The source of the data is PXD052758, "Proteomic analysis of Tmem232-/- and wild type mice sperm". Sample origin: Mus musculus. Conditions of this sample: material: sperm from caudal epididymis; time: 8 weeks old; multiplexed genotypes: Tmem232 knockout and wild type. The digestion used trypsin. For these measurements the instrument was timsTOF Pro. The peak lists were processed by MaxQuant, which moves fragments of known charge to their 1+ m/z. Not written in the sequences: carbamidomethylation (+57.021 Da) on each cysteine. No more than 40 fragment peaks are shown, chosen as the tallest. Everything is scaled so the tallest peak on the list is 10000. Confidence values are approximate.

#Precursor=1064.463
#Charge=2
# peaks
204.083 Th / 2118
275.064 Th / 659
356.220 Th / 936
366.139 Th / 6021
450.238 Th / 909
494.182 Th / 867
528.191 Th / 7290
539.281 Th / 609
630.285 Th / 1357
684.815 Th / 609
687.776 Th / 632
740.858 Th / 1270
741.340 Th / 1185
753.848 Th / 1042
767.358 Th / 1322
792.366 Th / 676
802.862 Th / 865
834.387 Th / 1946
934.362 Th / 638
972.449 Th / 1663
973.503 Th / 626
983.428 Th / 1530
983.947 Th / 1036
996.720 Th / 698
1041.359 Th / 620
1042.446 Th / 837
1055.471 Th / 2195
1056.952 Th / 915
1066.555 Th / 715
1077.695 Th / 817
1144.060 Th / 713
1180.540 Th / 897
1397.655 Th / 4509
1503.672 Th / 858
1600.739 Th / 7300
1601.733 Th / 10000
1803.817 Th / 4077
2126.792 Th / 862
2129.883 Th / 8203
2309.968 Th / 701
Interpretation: LLENCGFN[Glycan:HexNAc2Hex2]MTAK (highly likely)
Formula: C87H142N18O39S2
Calculated mass: 2126.9123 Da
Cleavages seen: 4 of 11
Source protein: Endothelial lipase (Lipg, Q9WVG5)
Location: 73-84
Neutral mass: 2126.911 Da
Peak assignments: 450.238 = y4; 1042.446 = y9; 356.220 = b3; 630.285 = b5; 834.387 = b7; 204.083 = ox HexNAc; 366.139 = ox HexHexNAc; 528.191 = ox Hex2HexNAc; 983.428 = Y3^2; 1397.655 = Y0; 1600.739 = Y1; 1803.817 = Y2; 1601.733 = Y1+i